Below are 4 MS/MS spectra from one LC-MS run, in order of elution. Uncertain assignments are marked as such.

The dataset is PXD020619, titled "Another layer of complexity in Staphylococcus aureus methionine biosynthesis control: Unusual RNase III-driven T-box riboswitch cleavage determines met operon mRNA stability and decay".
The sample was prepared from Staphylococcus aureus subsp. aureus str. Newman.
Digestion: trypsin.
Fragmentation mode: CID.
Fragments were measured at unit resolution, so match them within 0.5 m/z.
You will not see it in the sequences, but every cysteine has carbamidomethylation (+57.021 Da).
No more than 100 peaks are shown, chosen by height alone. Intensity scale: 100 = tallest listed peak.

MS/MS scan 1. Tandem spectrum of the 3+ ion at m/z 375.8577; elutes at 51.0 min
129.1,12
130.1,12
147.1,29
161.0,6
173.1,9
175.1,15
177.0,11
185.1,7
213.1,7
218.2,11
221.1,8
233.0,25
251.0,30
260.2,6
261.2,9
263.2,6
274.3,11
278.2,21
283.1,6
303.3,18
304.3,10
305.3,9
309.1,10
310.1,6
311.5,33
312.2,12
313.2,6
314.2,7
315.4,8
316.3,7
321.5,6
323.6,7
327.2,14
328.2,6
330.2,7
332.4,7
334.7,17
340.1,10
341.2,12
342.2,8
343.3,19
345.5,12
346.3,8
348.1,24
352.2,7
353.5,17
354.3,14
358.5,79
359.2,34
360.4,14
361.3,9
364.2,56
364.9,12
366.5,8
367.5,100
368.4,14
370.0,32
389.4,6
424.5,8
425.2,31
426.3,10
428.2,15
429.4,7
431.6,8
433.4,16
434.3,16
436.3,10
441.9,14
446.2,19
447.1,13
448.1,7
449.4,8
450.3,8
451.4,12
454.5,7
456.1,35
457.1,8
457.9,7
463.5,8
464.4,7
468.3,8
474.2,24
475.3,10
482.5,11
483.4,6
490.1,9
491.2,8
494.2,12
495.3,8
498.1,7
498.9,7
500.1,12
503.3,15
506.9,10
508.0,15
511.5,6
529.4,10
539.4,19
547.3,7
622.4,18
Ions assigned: nothing assigned
Possible sequences: no reliable match

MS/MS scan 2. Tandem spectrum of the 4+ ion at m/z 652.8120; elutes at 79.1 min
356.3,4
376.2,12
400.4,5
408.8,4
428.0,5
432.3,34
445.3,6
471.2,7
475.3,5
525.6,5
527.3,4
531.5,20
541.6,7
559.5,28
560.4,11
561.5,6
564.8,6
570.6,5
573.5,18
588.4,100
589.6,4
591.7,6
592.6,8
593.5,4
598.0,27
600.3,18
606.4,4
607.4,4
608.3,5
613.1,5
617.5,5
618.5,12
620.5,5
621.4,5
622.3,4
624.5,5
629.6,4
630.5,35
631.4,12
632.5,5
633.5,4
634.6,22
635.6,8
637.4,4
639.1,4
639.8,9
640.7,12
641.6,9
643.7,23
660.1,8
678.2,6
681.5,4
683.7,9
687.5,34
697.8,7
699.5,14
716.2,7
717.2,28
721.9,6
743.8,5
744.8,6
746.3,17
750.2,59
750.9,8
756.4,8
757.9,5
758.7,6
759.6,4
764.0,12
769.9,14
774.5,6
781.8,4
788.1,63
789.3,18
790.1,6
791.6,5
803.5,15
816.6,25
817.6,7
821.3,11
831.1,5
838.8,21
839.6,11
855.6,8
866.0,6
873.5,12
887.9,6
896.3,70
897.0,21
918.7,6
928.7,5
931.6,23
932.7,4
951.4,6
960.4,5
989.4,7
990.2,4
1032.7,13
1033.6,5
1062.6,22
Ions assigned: nothing assigned
Possible sequences: no confident match

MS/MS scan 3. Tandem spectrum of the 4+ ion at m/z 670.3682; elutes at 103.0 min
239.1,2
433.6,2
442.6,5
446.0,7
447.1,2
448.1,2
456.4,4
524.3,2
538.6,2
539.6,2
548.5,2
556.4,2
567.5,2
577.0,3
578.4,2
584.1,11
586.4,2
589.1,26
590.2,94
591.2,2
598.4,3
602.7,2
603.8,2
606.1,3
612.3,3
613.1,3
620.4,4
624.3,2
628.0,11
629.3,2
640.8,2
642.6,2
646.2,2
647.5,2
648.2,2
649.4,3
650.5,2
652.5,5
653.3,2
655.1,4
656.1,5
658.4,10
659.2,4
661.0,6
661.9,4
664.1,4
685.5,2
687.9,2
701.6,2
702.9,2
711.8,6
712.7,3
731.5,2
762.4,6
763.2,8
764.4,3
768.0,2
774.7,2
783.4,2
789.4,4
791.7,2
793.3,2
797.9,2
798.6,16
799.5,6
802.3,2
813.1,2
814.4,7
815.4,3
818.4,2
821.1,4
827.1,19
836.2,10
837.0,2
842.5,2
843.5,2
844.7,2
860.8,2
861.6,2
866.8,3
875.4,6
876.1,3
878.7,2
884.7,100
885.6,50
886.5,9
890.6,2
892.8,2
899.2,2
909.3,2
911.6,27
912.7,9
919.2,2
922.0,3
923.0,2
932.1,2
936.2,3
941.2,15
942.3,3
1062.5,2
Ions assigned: nothing assigned
Possible sequences: no confident match

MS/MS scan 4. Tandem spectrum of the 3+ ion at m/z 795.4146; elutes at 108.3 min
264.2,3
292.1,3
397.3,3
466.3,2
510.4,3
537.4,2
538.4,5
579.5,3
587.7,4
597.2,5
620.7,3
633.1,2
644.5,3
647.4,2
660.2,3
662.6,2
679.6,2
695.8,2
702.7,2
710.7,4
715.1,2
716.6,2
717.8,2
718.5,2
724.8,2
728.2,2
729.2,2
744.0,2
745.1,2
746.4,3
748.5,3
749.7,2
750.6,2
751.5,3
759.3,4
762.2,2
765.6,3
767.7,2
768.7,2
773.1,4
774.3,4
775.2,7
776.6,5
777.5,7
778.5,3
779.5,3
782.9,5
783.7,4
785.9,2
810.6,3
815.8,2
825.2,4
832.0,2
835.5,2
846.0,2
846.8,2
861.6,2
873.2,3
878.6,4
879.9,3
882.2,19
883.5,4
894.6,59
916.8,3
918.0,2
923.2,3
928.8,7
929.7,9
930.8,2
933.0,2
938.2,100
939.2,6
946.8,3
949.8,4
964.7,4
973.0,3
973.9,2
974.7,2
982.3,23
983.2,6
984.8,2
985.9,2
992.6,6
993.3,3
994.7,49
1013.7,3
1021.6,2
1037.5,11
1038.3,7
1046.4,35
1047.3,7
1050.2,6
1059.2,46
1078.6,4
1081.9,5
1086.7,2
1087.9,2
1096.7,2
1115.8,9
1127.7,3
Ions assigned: nothing assigned
Possible sequences: none found